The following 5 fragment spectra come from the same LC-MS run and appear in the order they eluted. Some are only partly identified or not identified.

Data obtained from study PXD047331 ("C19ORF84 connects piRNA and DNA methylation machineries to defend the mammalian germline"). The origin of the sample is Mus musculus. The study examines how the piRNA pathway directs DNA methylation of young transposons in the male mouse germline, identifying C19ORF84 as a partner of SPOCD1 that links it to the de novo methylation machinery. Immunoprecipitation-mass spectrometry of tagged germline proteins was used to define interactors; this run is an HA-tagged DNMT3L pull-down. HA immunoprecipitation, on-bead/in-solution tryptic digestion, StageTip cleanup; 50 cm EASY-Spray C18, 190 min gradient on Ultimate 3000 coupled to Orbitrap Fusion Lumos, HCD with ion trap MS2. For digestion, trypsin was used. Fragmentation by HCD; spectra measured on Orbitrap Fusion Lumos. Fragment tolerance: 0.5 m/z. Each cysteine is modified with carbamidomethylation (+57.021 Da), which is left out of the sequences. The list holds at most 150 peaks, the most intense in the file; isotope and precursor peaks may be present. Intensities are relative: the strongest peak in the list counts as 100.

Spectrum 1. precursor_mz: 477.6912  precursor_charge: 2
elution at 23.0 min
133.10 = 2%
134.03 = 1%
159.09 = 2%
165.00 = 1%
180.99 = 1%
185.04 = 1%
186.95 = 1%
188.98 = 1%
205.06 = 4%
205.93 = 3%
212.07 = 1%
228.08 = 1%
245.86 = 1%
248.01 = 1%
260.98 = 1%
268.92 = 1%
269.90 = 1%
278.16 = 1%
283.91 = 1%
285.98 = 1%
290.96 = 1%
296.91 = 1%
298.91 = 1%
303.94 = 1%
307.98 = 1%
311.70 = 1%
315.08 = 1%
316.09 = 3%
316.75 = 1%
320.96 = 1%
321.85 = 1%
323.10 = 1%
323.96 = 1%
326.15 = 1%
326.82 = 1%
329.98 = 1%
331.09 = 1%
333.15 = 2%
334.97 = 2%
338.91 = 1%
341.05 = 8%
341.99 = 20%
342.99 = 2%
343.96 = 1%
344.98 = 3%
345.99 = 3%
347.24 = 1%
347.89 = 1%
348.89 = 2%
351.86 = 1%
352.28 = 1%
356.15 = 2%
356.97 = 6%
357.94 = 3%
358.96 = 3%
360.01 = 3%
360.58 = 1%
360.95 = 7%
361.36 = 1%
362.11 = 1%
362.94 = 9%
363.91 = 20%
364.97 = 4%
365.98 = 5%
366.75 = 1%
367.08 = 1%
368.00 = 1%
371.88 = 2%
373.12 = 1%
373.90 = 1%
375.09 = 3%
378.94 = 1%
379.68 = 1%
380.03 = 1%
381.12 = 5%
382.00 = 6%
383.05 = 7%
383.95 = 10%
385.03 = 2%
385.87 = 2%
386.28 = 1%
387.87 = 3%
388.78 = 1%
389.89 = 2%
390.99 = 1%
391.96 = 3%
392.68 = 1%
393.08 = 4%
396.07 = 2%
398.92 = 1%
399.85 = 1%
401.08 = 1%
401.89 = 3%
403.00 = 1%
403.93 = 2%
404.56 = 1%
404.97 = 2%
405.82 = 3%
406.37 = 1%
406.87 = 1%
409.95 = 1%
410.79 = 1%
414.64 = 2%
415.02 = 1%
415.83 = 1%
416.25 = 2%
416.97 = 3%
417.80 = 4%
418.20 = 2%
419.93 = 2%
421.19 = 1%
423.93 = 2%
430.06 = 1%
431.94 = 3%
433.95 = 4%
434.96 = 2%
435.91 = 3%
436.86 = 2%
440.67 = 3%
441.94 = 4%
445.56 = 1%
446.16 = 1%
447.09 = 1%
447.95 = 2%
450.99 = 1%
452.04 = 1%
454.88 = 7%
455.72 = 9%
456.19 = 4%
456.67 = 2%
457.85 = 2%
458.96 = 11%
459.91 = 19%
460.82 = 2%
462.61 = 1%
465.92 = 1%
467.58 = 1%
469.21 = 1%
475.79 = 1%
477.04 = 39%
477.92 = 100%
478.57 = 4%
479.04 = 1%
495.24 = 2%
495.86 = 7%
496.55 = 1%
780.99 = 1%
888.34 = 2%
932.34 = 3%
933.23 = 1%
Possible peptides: unidentified

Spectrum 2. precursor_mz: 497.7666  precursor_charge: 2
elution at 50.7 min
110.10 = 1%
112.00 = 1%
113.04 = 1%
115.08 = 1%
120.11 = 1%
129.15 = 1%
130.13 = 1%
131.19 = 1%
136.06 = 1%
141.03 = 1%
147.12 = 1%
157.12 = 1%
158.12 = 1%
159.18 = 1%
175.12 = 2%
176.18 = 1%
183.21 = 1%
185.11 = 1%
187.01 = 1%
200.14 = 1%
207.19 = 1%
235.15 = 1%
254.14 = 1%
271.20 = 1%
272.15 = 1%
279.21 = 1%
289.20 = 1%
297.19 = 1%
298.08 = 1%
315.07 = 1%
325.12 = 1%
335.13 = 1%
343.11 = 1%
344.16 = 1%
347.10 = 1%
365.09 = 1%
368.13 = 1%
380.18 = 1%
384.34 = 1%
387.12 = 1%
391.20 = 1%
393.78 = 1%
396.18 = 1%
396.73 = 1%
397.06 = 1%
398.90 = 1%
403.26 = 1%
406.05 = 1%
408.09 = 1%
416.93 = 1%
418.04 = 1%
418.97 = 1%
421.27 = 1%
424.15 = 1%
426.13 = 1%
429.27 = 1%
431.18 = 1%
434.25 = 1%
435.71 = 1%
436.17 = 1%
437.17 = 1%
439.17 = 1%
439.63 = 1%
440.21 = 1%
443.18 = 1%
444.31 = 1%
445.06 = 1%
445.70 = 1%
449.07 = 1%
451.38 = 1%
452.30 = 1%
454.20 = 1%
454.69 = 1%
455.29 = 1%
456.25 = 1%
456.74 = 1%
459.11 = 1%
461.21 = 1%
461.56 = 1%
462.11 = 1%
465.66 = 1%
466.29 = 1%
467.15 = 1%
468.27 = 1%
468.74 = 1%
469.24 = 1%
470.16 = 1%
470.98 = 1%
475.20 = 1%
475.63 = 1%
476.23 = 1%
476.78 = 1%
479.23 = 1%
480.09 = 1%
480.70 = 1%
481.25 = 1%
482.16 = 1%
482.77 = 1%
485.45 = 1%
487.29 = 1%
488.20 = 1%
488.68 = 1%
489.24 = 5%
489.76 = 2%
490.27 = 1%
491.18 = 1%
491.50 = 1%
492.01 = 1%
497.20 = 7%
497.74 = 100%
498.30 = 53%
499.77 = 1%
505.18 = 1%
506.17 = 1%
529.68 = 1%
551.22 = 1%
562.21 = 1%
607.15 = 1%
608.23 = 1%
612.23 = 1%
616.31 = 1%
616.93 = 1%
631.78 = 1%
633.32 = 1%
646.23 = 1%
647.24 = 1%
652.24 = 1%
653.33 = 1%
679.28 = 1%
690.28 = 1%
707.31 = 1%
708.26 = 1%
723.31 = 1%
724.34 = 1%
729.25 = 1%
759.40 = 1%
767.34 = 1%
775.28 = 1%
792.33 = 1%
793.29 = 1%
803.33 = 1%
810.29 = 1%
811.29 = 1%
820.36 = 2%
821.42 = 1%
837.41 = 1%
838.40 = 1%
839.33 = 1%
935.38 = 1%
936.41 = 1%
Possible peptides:
1. RACYGVLR	95%
Ions assigned:
175.12,y1 +R
767.34,y6
838.40,y7 +A
551.22,b4
608.23,b5 +G
707.31,b6 +V
820.36,b7 +L
157.12,y1-H2O
271.20,y2-NH3
129.15,a1
200.14,a2
488.68,precursor-H2O++
136.06,Y immonium
708.26,b6 isotope
821.42,b7 isotope
839.33,y7 isotope

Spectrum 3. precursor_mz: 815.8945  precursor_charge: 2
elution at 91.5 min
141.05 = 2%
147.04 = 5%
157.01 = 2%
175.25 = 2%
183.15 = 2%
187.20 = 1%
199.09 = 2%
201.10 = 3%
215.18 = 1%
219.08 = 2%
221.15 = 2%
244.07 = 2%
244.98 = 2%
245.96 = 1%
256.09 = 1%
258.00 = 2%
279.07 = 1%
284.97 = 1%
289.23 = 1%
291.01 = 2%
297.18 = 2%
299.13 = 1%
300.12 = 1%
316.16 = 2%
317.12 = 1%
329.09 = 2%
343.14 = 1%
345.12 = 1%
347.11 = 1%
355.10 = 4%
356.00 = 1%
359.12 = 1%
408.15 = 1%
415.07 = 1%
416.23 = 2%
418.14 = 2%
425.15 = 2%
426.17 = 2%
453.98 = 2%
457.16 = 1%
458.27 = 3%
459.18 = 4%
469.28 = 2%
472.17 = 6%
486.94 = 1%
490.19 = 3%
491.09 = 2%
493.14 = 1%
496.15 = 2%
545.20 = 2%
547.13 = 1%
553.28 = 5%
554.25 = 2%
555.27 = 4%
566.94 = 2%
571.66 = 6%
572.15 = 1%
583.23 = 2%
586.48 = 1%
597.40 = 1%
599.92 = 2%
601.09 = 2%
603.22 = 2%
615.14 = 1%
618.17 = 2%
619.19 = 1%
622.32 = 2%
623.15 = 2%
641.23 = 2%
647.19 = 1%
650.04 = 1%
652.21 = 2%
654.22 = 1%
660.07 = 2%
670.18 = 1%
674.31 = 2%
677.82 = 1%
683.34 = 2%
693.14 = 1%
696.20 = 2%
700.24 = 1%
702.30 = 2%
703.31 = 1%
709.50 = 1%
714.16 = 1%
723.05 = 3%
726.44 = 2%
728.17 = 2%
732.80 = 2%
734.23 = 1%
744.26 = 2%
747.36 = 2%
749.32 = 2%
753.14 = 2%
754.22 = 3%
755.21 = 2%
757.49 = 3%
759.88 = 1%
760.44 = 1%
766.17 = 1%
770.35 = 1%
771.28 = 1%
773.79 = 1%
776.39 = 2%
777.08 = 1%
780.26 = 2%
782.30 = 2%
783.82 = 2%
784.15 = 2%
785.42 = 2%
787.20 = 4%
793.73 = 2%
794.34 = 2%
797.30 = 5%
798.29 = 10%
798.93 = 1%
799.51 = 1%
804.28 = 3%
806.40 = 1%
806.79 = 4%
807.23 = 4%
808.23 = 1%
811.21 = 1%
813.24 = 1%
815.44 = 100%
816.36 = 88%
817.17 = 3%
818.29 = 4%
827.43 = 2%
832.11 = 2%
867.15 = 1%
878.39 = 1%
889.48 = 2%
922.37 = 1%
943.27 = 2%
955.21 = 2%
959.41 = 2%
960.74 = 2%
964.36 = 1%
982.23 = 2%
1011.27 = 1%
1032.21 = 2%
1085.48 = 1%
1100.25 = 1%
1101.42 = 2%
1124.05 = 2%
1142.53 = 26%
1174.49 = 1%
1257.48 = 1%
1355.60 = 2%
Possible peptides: none found

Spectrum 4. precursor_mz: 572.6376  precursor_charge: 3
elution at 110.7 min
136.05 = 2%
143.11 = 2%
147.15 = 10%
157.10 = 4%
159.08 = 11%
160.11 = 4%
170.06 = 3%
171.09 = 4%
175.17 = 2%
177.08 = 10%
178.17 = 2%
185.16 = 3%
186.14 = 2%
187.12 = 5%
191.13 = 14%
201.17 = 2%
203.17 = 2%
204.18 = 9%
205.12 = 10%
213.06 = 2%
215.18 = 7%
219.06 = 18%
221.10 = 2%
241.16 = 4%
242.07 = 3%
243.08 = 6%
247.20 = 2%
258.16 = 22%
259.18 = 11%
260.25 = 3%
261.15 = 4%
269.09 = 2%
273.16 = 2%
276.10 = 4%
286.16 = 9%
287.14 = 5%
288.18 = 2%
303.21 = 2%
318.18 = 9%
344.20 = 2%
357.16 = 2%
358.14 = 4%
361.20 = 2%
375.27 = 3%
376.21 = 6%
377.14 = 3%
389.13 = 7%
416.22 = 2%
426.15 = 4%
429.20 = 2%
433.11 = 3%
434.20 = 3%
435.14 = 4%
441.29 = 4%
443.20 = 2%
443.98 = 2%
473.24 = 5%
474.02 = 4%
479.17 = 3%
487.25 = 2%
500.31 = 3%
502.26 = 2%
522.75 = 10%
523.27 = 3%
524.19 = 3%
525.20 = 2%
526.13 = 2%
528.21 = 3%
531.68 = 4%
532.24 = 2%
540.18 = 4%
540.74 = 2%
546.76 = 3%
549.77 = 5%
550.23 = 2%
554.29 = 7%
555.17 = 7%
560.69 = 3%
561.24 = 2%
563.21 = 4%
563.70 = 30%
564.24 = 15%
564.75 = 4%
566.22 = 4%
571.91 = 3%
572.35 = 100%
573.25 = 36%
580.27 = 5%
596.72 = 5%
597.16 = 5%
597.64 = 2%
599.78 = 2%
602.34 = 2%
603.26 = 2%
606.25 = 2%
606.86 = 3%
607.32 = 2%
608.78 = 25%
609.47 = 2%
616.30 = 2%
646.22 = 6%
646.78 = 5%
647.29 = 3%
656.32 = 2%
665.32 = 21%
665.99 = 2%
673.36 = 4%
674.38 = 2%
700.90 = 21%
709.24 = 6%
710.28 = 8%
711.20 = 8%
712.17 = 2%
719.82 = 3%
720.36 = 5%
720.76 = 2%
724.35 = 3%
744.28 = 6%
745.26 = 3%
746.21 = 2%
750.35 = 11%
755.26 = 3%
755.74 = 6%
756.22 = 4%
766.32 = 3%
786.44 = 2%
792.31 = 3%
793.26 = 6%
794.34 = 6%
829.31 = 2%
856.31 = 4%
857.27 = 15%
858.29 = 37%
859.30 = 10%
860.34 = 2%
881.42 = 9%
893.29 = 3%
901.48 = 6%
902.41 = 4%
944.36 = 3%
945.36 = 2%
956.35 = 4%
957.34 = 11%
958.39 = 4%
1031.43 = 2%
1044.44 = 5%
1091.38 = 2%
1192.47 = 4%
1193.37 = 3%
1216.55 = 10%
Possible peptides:
1. NQEQGDSAALGKSAVLK	65%
Ions assigned:
147.15,y1 +K
957.34,y10
479.17,y10++
1044.44,y11 +S
522.75,y11++
580.27,y12++ +D
1216.55,y13 +G
608.78,y13++
958.39,y10 isotope

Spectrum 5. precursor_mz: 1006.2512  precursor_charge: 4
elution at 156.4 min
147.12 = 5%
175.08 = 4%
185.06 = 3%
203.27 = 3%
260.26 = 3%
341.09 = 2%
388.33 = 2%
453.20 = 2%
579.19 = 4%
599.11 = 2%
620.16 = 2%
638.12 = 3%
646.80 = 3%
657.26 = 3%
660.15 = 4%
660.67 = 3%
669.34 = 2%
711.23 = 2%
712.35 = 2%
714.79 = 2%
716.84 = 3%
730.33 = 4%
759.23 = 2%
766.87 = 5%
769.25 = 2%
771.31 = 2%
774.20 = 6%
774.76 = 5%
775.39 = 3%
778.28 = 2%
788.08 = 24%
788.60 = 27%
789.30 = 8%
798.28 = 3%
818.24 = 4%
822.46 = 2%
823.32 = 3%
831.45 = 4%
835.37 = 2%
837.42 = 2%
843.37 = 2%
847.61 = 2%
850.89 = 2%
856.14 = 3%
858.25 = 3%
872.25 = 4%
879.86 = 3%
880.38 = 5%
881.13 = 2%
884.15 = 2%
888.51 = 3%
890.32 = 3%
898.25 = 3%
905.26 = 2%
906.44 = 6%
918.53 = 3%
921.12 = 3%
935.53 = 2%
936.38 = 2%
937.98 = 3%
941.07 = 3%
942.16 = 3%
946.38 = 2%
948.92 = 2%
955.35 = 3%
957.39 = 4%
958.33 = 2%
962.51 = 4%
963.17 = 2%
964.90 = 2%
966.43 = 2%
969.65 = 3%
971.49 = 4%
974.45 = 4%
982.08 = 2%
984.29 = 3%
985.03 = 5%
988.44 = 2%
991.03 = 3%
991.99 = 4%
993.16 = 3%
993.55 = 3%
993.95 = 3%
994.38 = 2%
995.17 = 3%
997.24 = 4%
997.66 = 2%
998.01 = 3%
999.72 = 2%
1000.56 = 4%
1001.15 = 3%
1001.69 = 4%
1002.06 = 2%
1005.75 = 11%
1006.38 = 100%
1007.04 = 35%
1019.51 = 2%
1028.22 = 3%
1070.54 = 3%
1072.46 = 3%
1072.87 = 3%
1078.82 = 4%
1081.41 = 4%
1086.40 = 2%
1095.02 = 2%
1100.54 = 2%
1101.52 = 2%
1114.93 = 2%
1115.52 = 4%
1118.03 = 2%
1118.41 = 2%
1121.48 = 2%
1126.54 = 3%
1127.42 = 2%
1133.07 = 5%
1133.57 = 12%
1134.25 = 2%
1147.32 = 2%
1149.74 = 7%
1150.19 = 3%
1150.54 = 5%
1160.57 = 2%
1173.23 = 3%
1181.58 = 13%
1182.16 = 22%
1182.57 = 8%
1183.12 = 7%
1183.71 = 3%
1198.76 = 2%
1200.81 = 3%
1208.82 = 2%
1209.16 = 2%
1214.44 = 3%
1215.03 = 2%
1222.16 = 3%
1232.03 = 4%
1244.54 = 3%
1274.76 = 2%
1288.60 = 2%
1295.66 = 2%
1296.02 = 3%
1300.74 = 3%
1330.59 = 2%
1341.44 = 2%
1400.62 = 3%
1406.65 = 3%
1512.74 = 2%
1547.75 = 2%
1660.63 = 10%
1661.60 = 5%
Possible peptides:
1. DCM[Oxidation]GGIRDPDWLDLPPISSLGM[Oxidation]GVHSLINLPANSTIK	99%
Ions assigned:
147.12,y1 +K
260.26,y2 +I
730.33,y7
843.37,y8 +L
957.39,y9 +N
1070.54,y10 +I
856.14,y16++
941.07,y18++ +LG
1133.07,y22++
1181.58,y23++ +P
788.08,y23+++
1296.02,y25++ +DL
716.84,b12++
1547.75,b13 +D
1660.63,b14 +L
778.28,a7
958.33,y9 isotope
1661.60,b14 isotope